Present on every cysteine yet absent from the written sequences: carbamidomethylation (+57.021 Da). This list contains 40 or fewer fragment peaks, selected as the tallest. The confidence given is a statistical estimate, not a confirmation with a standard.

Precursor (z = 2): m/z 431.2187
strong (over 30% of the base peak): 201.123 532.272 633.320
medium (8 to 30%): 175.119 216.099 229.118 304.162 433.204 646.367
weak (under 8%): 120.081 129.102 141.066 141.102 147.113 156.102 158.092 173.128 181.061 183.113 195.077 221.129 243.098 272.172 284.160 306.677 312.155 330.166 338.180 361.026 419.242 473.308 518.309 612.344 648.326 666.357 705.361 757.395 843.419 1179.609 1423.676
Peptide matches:
1. DLTVEER - near certain
Elemental formula: C35H60N10O15
Calculated mass: 860.4240 Da
Matched intensity: 66%
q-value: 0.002
Species: Verticillium dahliae
Fragment annotation: y1-NH3 = 158.092, y1 = 175.119, a2 = 201.123, b2 = 229.118, y2 = 304.162, b3-H2O = 312.155, b3 = 330.166, y3 = 433.204, y4 = 532.272, y5 = 633.320

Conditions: The sample derives from Verticillium dahliae JR2. Recorded for this sample: strain: JR2; material: mycelium; medium: simulated xylem medium; time: 2 days; extract: GFP pull-down eluate. Enzyme: trypsin. The peptides were measured on Q Exactive HF. Where isotope peaks gave a fragment's charge, it was converted to its singly charged m/z.